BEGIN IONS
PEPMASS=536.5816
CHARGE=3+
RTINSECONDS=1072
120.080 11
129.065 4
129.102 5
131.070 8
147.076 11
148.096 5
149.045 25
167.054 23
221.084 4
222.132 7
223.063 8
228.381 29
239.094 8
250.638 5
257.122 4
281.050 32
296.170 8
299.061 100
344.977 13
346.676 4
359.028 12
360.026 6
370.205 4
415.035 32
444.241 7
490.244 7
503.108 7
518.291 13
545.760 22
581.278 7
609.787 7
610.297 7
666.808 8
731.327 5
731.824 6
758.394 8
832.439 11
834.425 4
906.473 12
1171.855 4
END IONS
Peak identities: y(2) +AG = 147.076; b(11)++ = 545.760; b(12)++ +A = 581.278; b(13)++ +G = 609.787; b(14)++ +N = 666.808; b(15)++ +E = 731.327; y(2)-H2O = 129.065; F immonium = 120.080; b(15)++ M+1 = 731.824
ID: FGQGVHHAAGQAGNEAG (85%)
Mods: none | Intensity explained: 16% | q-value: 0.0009 | From protein: Suprabasin (SBSN, Q6UWP8) | Organism: Homo sapiens | Observed mass: 1606.723 Da | Order taken from the database: F1-Q11, A16-G17

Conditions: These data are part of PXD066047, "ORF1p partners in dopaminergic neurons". The study's record names Homo sapiens and Mus musculus. Sample conditions: material: differentiated dopaminergic neurons. Enzymatic digestion was performed using trypsin. Instrument and fragmentation method: Orbitrap Exploris 480, HCD.